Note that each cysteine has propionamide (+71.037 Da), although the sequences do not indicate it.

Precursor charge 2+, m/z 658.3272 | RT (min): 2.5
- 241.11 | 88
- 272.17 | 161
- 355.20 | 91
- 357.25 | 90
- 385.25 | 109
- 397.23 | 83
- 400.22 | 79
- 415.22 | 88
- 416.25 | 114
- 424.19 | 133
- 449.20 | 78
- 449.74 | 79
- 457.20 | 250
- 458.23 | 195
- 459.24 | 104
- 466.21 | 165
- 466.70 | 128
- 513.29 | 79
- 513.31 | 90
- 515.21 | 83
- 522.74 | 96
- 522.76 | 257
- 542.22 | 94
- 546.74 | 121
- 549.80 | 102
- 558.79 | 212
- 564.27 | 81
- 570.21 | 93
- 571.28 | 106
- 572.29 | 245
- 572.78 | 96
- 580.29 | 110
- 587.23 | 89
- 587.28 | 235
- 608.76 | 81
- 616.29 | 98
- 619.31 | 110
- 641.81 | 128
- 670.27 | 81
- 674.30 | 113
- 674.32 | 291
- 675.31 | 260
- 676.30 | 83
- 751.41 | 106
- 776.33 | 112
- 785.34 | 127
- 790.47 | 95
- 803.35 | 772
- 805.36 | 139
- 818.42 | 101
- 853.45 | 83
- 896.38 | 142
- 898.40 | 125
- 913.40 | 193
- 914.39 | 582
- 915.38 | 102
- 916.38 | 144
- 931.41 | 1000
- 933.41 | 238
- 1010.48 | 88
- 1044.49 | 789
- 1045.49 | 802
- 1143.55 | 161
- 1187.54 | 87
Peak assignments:
458.23: y4+
587.28: y5+ +E
674.32: y6+ +S
803.35: y7+ +E
931.41: y8+ +Q
466.21: y8++
1044.49: y9+ +I
522.76: y9++
1143.55: y10+ +V
572.29: y10++
385.25: b4+
513.31: b5+ +Q
785.34: y7-H2O+
913.40: y8-H2O+
914.39: y8-NH3+
457.20: y8-H2O++
1045.49: y9+ isotope
Peptide call: TAVIQESESHSK
Match confidence: 0.99
Modifications: none
Elemental formula: C54H90N16O22
Taxon: Homo sapiens
Measured neutral mass: 1314.640 Da

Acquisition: In terms of species, the sample is from Homo sapiens. The sample: material: cerebral cortex; clinical group: chronic traumatic encephalopathy; extract: sarkosyl-insoluble fraction. Proteolysis: trypsin. Instrument of acquisition: timsTOF Pro.